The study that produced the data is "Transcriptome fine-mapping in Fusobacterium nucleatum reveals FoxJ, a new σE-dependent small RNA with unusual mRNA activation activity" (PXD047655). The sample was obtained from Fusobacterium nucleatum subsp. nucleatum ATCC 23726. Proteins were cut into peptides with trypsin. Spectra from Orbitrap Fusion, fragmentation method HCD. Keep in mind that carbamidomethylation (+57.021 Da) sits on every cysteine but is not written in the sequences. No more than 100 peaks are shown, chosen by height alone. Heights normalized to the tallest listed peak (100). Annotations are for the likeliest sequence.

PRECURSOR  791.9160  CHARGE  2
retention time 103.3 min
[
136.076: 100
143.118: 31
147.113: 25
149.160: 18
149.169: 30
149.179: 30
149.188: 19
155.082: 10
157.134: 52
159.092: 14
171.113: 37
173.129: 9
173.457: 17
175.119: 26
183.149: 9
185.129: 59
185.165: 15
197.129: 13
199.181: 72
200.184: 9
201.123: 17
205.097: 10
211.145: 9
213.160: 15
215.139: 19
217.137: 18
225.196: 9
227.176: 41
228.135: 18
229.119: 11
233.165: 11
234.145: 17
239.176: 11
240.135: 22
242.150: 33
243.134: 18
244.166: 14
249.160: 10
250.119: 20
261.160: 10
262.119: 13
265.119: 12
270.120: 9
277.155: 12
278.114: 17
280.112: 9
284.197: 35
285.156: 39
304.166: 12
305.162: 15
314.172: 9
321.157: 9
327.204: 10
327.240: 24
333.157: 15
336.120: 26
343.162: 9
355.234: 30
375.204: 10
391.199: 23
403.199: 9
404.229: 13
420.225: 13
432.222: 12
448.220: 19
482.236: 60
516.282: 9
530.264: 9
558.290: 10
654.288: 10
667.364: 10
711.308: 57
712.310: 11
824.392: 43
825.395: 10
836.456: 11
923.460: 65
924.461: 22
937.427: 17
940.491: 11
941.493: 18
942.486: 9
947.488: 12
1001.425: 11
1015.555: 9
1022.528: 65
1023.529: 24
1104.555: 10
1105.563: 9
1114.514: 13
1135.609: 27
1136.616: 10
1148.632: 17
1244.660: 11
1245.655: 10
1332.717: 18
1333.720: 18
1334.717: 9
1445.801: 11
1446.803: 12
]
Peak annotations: 175.119 -> y(1); 482.236 -> y(4); 654.288 -> y(6); 711.308 -> y(7); 824.392 -> y(8); 923.460 -> y(9); 1022.528 -> y(10); 1135.609 -> y(11); 171.113 -> b(2); 285.156 -> b(3); 448.220 -> b(4); 321.157 -> y(2)-NH3; 143.118 -> a(2); 420.225 -> a(4); 228.135 -> internal IGG; 327.204 -> internal VIGG; 343.162 -> internal IGGD; 391.199 -> internal INY; 136.076 -> imm. Y; 712.310 -> y(7) 13C; 825.395 -> y(8) 13C; 924.461 -> y(9) 13C; 1023.529 -> y(10) 13C; 1136.616 -> y(11) 13C
Top hit: GINYLVVIGGDGSYR
Estimated probability: 0.99
PTMs: none | Calculated monoisotopic mass: 1581.8151 Da | Precursor mass error: +1.5 ppm | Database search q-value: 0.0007 | Source protein: ATP-dependent 6-phosphofructokinase (pfkA, Q8RG98) | Location: 94-108 | Organism: Fusobacterium nucleatum | Observed mass: 1581.817 Da